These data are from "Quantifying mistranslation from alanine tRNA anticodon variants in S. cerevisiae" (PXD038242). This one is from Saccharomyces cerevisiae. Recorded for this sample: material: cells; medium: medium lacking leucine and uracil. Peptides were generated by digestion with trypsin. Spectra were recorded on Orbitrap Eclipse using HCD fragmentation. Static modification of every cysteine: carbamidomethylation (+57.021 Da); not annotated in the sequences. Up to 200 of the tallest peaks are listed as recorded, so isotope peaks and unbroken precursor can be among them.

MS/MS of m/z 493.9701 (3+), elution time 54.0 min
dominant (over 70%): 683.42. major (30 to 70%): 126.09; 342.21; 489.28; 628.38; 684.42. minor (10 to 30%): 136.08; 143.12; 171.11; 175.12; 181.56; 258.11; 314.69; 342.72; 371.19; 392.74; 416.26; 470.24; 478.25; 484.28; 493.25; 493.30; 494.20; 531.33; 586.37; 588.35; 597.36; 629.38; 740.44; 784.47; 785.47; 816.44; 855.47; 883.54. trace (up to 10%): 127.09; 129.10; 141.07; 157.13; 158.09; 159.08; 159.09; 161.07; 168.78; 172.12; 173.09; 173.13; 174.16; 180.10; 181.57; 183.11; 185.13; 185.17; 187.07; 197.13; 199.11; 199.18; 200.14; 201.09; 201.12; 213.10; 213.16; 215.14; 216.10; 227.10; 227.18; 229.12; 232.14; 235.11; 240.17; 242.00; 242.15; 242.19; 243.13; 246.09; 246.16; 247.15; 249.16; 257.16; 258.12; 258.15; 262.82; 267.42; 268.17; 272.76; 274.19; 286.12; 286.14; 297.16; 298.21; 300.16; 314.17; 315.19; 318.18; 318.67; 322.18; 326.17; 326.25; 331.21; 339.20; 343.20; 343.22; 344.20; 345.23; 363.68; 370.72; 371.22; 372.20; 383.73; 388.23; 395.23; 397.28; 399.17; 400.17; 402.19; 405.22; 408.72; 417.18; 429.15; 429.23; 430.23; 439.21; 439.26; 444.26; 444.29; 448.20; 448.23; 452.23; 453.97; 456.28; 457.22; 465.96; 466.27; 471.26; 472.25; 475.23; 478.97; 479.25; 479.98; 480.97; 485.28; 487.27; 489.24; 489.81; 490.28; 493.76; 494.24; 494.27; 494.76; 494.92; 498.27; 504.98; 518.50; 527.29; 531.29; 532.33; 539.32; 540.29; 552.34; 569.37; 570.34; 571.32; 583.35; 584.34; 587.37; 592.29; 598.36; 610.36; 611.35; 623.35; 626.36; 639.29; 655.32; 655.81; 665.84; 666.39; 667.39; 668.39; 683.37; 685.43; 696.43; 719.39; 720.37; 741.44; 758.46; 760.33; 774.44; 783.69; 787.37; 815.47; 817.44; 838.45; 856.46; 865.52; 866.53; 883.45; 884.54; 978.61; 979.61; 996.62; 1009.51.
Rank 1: IGEAIIVTPK[Acetyl]AK[Acetyl]R
Chance of being right: 90%
Alternatives: -
Formula: C67H118N18O19
Monoisotopic mass: 1478.8821 Da
Precursor mass error: +4.3 ppm
Share of listed intensity explained: 49%
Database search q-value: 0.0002
Source protein: AP-1 accessory protein LAA1 (LAA1, P39526)
Protein positions: 1472-1484
Taxon: Saccharomyces cerevisiae
Neutral mass: 1478.888 Da
Order not fixed by the main ion series: I1-G2
Interpreted peaks: 126.09 imm. K(ac)-NH3, 127.09 imm. K(ac)-NH3 iso1, 143.12 a2, 157.13 int AI-CO, 158.09 y1-NH3, 159.08 int GE-CO, 171.11 b2, 172.12 b2 iso1, 173.09 int EA-CO, 173.13 int VT-CO, 175.12 y1, 183.11 int VT-H2O, 185.13 int AI, 185.17 int IV-CO, 187.07 int GE, 199.11 int TP, 199.18 int II-CO, 201.09 int EA, 201.12 int VT, 213.16 int IV, 227.18 int II, 240.17 int PK[Acetyl]-CO, 242.15 int K[Acetyl]A, 258.11 int GEA, 268.17 int PK[Acetyl], 298.21 int AII, 300.16 b3, 314.17 int EAI, 326.25 int IIV, 339.20 int PK[Acetyl]A, 342.21 y5²⁺, 342.72 y5²⁺ iso1, 343.20 a4, 343.22 y5²⁺ iso2, 345.23 y2, 371.19 b4, 372.20 b4 iso1, 383.73 y6-H2O²⁺, 392.74 y6²⁺, 397.28 int AIIV, 416.26 y3, 456.28 a5, 466.27 b5-H2O, 484.28 b5, 485.28 b5 iso1, 489.81 y8-H2O²⁺, 569.37 a6, 586.37 y4, 587.37 y4 iso1, 597.36 b6, 598.36 b6 iso1, 666.39 y5-NH3, 667.39 y5-NH3 iso1, 683.42 y5, 684.42 y5 iso1, 685.43 y5 iso2, 696.43 b7, 784.47 y6, 785.47 y6 iso1, 865.52 y7-H2O, 866.53 y7-H2O iso1, 883.54 y7, 884.54 y7 iso1, 978.61 y8-H2O, 979.61 y8-H2O iso1, 996.62 y8